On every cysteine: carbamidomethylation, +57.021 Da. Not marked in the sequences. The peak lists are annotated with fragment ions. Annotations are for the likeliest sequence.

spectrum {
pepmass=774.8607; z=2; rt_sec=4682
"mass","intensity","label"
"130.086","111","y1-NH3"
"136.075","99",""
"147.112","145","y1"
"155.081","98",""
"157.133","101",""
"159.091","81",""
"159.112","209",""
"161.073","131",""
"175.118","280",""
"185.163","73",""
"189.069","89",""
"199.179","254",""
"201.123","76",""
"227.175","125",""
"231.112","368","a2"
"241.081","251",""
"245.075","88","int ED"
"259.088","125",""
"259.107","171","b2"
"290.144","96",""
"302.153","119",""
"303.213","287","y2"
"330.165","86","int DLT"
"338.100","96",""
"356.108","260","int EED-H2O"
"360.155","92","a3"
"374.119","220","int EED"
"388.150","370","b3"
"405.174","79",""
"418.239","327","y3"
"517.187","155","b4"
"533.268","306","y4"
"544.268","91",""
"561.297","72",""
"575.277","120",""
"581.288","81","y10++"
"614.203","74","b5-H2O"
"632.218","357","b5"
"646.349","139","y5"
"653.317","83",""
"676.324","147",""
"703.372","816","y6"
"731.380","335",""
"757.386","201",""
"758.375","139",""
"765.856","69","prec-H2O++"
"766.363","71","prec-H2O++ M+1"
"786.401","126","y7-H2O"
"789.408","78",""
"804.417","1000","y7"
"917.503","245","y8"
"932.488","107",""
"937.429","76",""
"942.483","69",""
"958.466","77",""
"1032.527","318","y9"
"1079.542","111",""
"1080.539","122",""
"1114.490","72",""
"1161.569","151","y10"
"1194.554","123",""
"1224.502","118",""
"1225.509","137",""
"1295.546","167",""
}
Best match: (-18.01)-EFEEDLTGIDDRK
Conf.: more likely than not, 75%
Runners-up: another sequence or form, less likely, 25%

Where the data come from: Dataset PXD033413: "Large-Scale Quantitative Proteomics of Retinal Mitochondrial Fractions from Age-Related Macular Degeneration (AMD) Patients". Sample origin: Homo sapiens. Conditions of this sample: material: retinal pigment epithelium, organelle-enriched fraction; clinical group: early AMD (Minnesota Grading System stage 2). enzyme=trypsin. Mass spectrometer used: Orbitrap Fusion Lumos.